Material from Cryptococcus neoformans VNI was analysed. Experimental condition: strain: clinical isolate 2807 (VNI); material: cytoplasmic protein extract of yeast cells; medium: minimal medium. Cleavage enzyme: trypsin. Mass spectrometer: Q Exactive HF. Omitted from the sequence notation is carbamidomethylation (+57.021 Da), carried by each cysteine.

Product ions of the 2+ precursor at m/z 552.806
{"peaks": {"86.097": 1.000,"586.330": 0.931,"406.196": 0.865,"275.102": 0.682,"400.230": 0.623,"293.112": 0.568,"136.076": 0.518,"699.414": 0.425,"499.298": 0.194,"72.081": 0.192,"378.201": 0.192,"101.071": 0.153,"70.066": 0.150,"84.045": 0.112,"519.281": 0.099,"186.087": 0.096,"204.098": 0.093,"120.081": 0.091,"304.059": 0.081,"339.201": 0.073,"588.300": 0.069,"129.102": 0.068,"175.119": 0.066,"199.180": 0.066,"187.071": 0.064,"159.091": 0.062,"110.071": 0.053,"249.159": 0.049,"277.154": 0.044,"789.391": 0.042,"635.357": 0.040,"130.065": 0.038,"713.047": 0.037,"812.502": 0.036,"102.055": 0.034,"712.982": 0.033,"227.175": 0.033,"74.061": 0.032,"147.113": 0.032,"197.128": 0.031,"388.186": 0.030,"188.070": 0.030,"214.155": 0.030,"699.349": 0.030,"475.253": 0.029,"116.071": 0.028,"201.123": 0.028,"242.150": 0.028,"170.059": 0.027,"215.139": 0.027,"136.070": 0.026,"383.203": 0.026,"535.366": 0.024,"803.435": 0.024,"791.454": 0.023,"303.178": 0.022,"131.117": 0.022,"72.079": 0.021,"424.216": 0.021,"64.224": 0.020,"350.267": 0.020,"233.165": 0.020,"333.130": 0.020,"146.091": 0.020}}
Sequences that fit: {"(+42.01)-SYLISVPAGR": "secure"}
Modified residues: acetylation on the N-terminus; Elemental formula: C50H81N13O15; Calculated mass: 1103.5975 Da; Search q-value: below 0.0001; Protein's organism: Cryptococcus neoformans
Fragment annotation: [(70.066, "immonium P"), (72.081, "immonium V"), (86.097, "immonium L/I"), (102.055, "a1"), (136.076, "immonium Y"), (175.119, "y1"), (197.128, "VP internal"), (199.180, "LI-28 internal"), (201.123, "IS internal"), (227.175, "LI internal"), (249.159, "YL-28 internal"), (275.102, "b2-18"), (277.154, "YL internal"), (293.112, "b2"), (303.178, "y3"), (378.201, "a3"), (383.203, "y4-17"), (388.186, "b3-18"), (400.230, "y4"), (406.196, "b3"), (499.298, "y5"), (519.281, "b4"), (586.330, "y6"), (588.300, "b5-18"), (699.414, "y7"), (812.502, "y8")]